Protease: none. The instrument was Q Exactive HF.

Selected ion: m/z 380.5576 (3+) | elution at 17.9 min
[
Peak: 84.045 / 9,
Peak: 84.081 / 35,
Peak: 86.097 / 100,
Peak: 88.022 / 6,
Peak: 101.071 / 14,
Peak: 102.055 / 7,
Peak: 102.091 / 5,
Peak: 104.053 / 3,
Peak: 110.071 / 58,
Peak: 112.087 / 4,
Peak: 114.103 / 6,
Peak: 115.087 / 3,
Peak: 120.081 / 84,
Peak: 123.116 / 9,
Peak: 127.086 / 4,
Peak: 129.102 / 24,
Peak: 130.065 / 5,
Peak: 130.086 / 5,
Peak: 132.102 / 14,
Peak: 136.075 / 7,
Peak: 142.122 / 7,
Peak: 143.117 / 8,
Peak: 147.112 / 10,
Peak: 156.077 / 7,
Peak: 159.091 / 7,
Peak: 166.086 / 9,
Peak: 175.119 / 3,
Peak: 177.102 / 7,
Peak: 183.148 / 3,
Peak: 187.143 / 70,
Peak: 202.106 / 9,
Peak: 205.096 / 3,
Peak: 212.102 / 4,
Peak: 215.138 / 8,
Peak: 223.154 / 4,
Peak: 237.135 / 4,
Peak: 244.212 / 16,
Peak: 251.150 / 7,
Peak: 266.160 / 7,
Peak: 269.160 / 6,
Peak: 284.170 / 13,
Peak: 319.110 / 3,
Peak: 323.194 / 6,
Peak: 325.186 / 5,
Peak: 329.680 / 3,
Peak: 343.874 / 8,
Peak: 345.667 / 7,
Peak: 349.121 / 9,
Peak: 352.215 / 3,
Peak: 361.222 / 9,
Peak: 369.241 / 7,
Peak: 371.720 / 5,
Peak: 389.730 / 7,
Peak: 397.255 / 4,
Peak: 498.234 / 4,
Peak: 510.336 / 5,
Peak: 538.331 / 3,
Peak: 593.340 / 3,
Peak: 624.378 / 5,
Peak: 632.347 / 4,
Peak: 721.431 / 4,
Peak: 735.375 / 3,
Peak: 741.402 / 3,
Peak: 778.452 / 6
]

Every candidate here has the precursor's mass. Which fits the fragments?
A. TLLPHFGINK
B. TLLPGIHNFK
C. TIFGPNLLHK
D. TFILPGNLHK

C
The b and y ions that match come to 2 for A, 2 for B, 10 for C and 5 for D.

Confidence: confident
Explained peaks:
147.112  y1
284.170  y2
397.255  y3
510.336  y4
624.378  y5
721.431  y6
361.222  y6^2
778.452  y7
389.730  y7^2
215.138  b2
129.102  y1-H2O
130.086  y1-NH3
266.160  y2-H2O
187.143  a2
177.102  FG-CO internal
205.096  FG internal
212.102  PN internal
223.154  LH-CO internal
251.150  LH internal
325.186  PNL internal
84.081  Imm-K-NH3
86.097  Imm-L/I
110.071  Imm-H
120.081  Imm-F